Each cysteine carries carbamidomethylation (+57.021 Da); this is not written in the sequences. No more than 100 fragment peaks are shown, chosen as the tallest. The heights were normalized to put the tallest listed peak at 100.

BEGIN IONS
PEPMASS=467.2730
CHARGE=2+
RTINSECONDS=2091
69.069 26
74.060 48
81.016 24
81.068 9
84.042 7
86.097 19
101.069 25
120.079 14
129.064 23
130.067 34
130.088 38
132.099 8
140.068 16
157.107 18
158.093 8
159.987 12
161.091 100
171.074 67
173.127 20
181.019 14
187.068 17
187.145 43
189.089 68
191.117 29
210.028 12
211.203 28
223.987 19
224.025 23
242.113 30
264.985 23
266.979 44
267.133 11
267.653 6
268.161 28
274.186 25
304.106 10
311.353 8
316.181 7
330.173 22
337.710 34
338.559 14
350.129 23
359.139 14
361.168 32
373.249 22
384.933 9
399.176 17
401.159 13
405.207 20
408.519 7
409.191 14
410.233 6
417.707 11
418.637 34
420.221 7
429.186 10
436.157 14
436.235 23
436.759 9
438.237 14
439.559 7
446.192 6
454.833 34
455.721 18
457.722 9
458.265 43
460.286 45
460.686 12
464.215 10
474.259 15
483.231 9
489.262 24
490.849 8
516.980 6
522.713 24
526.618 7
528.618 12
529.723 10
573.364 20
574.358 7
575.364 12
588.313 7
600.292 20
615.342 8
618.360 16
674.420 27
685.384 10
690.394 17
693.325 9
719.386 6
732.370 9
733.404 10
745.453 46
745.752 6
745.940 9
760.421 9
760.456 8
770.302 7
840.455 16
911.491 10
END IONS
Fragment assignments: [(274.186, "y2"), (373.249, "y3"), (460.286, "y4"), (573.364, "y5"), (674.420, "y6"), (337.710, "y6++"), (745.453, "y7"), (189.089, "b2"), (361.168, "b4"), (474.259, "b5"), (157.107, "y1-H2O"), (158.093, "y1-NH3"), (171.074, "b2-H2O"), (242.113, "b3-H2O"), (74.060, "a1"), (161.091, "a2"), (458.265, "parent-H2O++"), (86.097, "imm. L/I")]
Sequence: TSATLSVVR
Confidence: secure, 99%
Modified residues: none
Molecular formula: C39H72N12O14
Share of listed intensity explained: 35%
Cleavages seen: 6 of 8
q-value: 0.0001
Observed mass: 932.531 Da
Stretches of unproven order: T1-S2, V8-R9

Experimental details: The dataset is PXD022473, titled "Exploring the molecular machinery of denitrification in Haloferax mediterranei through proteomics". The sample comes from Haloferax mediterranei ATCC 33500. Conditions of this sample: strain: R-4 (ATCC 33500); material: membrane fraction (detergent micelles); genotype: wild type; treatment: anaerobic with 50 mM nitrate (denitrifying); time: 6 days anaerobic incubation; medium: 20% salt water with 0.5% yeast extract; extract: Triton X-100 solubilised membrane proteins; method: reversed-phase peptide LC, positive ESI QTOF, Auto MS/MS. The peptides come from proteins digested with trypsin. Acquired with CID fragmentation.